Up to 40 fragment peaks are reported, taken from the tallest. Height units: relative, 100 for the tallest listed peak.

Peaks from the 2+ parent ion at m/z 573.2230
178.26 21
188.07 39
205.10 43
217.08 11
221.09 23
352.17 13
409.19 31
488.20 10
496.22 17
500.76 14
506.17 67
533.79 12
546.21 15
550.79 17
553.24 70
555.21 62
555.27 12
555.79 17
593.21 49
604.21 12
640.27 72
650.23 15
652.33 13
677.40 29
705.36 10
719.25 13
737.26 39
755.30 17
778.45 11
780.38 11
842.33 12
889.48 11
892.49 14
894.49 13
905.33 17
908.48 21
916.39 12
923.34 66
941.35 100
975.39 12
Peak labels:
  205.10 y1
  217.08 b2
  352.17 y2
  409.19 y3
  496.22 y4
  506.17 b5
  553.24 y5
  593.21 b6
  640.27 y6
  650.23 b7
  719.25 b8-H2O
  737.26 b8
  755.30 y7
  842.33 y8
  923.34 b10-H2O
  941.35 b10
What it could be:
1. SESSDSGSGFW (0.99)
Calculated monoisotopic mass: 1144.4309 Da | Backbone bonds with an ion: 9 of 10 | From protein: Interferon alpha-inducible protein 6 (IFI6, P09912) | Residues: 29-39 | Taxon: Homo sapiens | Precursor neutral mass: 1144.431 Da | Residues the ladder does not order: S1-E2

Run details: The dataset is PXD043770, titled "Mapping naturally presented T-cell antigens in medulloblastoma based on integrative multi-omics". Organism: Homo sapiens. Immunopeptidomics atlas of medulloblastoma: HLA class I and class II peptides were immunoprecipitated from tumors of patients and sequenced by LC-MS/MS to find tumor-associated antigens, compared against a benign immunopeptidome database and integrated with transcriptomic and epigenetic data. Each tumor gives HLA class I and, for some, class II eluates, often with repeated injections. Sample conditions: material: brain tumor tissue; clinical group: medulloblastoma; extract: HLA class I immunoprecipitation (W6/32). The peptides went into the measurement without being digested by a protease. These are CID spectra acquired on Orbitrap Fusion Lumos.